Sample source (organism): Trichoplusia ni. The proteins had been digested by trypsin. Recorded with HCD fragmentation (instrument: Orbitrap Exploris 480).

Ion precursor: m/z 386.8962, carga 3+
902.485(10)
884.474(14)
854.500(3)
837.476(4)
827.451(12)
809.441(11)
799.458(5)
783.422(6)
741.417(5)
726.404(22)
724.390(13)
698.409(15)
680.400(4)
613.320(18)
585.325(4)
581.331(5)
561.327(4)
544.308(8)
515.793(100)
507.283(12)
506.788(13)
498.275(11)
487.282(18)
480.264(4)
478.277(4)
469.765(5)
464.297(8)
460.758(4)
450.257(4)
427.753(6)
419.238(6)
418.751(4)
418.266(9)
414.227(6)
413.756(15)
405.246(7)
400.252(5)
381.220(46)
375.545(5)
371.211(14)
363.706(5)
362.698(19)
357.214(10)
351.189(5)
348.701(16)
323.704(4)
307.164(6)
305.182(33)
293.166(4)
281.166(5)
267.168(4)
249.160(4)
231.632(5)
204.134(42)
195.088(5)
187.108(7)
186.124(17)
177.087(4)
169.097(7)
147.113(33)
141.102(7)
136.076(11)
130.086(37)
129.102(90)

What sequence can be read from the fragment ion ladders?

At charge 3+, a precursor m/z of 386.8962 gives a neutral mass of 1157.667 Da.

We read the y series from the C-terminus, starting from water plus a proton (19.018):
y1 147.113: +128.095 = K
y2 204.134: +57.021 = G
y3 305.182: +101.048 = T
y4 418.266: +113.084 = L/I
y5 581.331: +163.065 = Y
y6 680.400: +99.069 = V
Whole peptide (MH+) minus the last y ion: 478.27 = a gap of unknown composition

b ions read from the N-terminal end; the starting point is a proton (1.007):
b2 186.124: +185.117 = a gap that fits G + K (order open)
b(n) 741.417: +555.293 = a gap of unknown composition
b(n) 854.500: +113.083 = L/I
Remaining mass between the last b ion and MH+ - H2O: 286.16 = a gap of unknown composition

Between the cleavages of b 186.124 and y 680.400, by the precursor mass: 293.16 = a gap that fits H + R (order open)

So far the sequence reads <185.117><293.16>VYLTGK, with masses in place of the unread parts. Leu and Ile weigh the same, so both are written L.

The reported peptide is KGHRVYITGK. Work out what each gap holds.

KG accounts for the 185.117 gap (calc. 185.116).
HR accounts for the 293.16 gap (calc. 293.160).
Its calculated mass is 1157.667 Da, and the precursor gives 1157.667.

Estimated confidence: near certain, 99%
Peak labels: y9++ at 515.793; y1-H2O at 129.102; parent-NH3+++ at 381.220; y2 at 204.134; y1-NH3 at 130.086; y1 at 147.113; y3 at 305.182; b6-NH3++ at 362.698; y8++ at 487.282; b2 at 186.124; b6++ at 371.211; b6-NH3 at 724.390; b9++ at 506.788; y9-NH3++ at 507.283; b9-NH3++ at 498.275; immonium Y at 136.076; y4 at 418.266; y2-NH3 at 187.108; b2-NH3 at 169.097; b7-NH3++ at 419.238; b7++ at 427.753; b8-NH3++ at 469.765; b5-NH3++ at 281.166; int GHR at 351.189; y5 at 581.331; int GH at 195.088; b6 at 741.417; b4-NH3++ at 231.632; y4-H2O at 400.252; b8++ at 478.277; y7++ at 418.751; y6 at 680.400; b5-NH3 at 561.327; int GHRV at 450.257; b7-NH3 at 837.476; b7 at 854.500